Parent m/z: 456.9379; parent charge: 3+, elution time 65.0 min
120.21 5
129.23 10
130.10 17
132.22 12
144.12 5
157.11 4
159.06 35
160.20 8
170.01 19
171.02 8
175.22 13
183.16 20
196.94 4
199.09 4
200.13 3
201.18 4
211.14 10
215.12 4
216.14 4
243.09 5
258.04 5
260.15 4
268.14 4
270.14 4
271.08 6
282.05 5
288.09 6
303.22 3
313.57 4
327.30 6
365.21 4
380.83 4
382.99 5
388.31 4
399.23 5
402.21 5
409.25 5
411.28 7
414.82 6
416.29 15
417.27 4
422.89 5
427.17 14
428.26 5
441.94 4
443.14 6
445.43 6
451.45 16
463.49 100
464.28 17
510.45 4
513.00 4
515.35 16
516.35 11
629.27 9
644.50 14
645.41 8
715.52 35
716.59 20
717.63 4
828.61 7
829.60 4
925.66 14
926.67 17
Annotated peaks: [(175.22, "y1"), (303.22, "y2"), (515.35, "y4"), (644.50, "y5"), (715.52, "y6"), (828.61, "y7"), (414.82, "y7^2"), (925.66, "y8"), (463.49, "y8^2"), (513.00, "y9^2"), (270.14, "b2-18"), (260.15, "a2"), (416.29, "y3 or a4"), (159.06, "imm W"), (645.41, "y5 iso1"), (716.59, "y6 iso1"), (829.60, "y7 iso1")]
Likeliest peptide: WTGVPLAEVLKR [confident]
Theoretical neutral mass: 1367.7925 Da; Share of listed intensity explained: 47%; Bonds covered: 8 of 11; Neutral mass: 1367.792 Da; Order not shown by the fragments: W1-G3, V9-L10

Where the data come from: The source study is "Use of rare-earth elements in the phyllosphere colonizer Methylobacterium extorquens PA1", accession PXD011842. Organism: Methylorubrum extorquens PA1. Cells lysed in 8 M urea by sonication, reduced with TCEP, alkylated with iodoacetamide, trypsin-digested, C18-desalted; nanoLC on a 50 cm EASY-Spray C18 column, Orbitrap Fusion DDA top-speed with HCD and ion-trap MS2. Conditions of this sample: strain: PA1; material: bacterial cells; setting: in planta (Arabidopsis thaliana phyllosphere). The peptides result from digestion with trypsin. Mass spectrometer Orbitrap Fusion, fragmentation HCD. Fragments were measured at unit resolution, so match them within 0.5 m/z.